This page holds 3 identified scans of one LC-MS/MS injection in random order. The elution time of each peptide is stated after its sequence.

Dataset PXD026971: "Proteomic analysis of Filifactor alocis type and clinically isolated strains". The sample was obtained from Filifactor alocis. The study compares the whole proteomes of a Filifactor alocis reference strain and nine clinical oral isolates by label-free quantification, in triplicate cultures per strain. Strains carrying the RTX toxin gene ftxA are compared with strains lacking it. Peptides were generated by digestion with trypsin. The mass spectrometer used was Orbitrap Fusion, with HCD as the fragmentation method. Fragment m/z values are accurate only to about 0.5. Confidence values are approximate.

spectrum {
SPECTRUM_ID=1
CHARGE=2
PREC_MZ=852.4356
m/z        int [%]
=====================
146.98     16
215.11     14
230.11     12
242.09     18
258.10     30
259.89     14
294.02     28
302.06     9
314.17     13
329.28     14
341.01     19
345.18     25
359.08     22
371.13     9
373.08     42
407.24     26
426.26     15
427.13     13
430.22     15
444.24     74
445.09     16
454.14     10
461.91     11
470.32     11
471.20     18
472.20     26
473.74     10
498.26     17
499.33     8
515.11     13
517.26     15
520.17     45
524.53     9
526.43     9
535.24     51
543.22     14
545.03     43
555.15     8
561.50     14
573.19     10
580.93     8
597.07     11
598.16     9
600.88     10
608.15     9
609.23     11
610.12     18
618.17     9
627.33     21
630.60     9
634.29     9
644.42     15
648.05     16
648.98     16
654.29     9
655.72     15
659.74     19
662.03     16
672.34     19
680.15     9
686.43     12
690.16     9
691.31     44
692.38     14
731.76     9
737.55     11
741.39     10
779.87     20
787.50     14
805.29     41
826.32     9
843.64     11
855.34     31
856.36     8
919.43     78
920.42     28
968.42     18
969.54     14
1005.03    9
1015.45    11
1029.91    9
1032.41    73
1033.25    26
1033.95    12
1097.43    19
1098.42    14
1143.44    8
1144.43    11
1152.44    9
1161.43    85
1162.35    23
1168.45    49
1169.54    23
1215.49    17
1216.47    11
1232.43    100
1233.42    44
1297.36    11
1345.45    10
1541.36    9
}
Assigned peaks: 146.98 -> y(1) | 215.11 -> b(2) | 294.02 -> y(2) | 302.06 -> b(3) | 341.01 -> b(4)-H2O | 359.08 -> b(4) | 407.24 -> y(3) | 444.24 -> a(5) | 454.14 -> b(5)-H2O | 472.20 -> b(5) | 517.26 -> y(4)-H2O | 535.24 -> y(4) | 543.22 -> b(6) | 634.29 -> y(5) | 654.29 -> b(7)-H2O | 672.34 -> b(7) | 691.31 -> y(6) | 692.38 -> y(6) 13C | 805.29 -> y(7) | 843.64 -> precursor-H2O(2+) | 919.43 -> y(8) | 920.42 -> y(8) 13C | 1015.45 -> y(9)-NH3 | 1032.41 -> y(9) | 1033.25 -> y(9) 13C | 1152.44 -> b(12)-NH3 | 1161.43 -> y(10) | 1162.35 -> y(10) 13C | 1232.43 -> y(11) | 1233.42 -> y(11) 13C
Candidate peptides:
- VDSGLAELNNGVQLM(ox)K (prob. 99%)
tR = 66.6 min

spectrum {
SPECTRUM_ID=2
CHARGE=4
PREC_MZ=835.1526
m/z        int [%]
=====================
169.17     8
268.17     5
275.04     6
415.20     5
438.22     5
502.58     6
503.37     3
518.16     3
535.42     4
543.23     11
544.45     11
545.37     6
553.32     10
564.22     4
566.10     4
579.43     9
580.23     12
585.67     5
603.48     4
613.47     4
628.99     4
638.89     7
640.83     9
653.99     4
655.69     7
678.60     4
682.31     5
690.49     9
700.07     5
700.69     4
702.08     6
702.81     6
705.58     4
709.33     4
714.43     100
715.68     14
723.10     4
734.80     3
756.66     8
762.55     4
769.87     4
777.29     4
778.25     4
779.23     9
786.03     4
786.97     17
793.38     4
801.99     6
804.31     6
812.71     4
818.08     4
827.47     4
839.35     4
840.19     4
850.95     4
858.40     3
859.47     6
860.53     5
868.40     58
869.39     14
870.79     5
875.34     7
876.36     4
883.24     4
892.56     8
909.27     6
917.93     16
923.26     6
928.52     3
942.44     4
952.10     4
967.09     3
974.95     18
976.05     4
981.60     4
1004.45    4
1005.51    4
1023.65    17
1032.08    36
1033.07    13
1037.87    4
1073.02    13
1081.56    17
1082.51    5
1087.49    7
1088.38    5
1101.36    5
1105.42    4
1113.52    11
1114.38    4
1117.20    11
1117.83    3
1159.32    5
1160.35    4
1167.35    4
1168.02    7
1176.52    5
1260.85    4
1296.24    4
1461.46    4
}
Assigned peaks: 169.17 -> a(2) | 268.17 -> b(3) | 275.04 -> y(2) | 415.20 -> b(4) | 543.23 -> b(5) | 553.32 -> b(10)(2+) | 579.43 -> y(14)(3+) | 690.49 -> b(6) | 715.68 -> y(18)-H2O(3+) or y(18)-NH3(3+) | 786.97 -> y(13)(2+) | 804.31 -> b(7) | 858.40 -> b(8)-NH3 | 868.40 -> y(14)(2+) | 875.34 -> b(8) | 876.36 -> b(8) 13C | 917.93 -> y(15)(2+) | 974.95 -> y(16)(2+) | 1032.08 -> y(17)(2+) | 1081.56 -> y(18)(2+) | 1087.49 -> b(10)-H2O | 1088.38 -> b(10)-H2O 13C | 1105.42 -> b(10) | 1117.20 -> y(19)(2+) | 1176.52 -> b(11)
Candidate peptides:
- PVAFQFNAETAVNNVYQNNDNRDVNEVQK (prob. 99%)
tR = 74.4 min

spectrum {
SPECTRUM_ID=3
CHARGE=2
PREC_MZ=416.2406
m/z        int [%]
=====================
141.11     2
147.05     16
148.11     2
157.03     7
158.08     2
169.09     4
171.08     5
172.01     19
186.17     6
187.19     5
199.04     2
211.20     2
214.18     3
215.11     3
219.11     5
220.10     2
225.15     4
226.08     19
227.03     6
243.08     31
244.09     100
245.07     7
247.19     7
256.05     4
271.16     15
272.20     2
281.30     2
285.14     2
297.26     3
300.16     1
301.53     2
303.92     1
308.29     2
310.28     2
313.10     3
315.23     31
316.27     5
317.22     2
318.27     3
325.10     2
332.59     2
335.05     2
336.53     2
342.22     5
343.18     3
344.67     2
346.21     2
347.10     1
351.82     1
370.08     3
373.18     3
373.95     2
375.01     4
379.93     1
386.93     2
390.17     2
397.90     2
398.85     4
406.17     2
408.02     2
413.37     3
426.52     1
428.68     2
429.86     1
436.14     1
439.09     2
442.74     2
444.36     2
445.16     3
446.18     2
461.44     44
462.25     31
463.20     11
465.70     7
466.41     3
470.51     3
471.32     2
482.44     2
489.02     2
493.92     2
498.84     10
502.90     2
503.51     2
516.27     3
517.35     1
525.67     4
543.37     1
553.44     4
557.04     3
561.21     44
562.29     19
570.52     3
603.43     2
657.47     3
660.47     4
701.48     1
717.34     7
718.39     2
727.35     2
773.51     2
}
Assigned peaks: 147.05 -> y(1) | 172.01 -> b(3) | 226.08 -> y(2)-H2O | 244.09 -> y(2) | 271.16 -> b(4) | 315.23 -> y(3) | 370.08 -> b(5) | 445.16 -> y(4)-NH3 | 462.25 -> y(4) | 463.20 -> y(4) 13C | 561.21 -> y(5) | 562.29 -> y(5) 13C | 717.34 -> y(7) | 718.39 -> y(7) 13C
Candidate peptides:
- GGGVVFAPK (prob. 99%)
tR = 40.6 min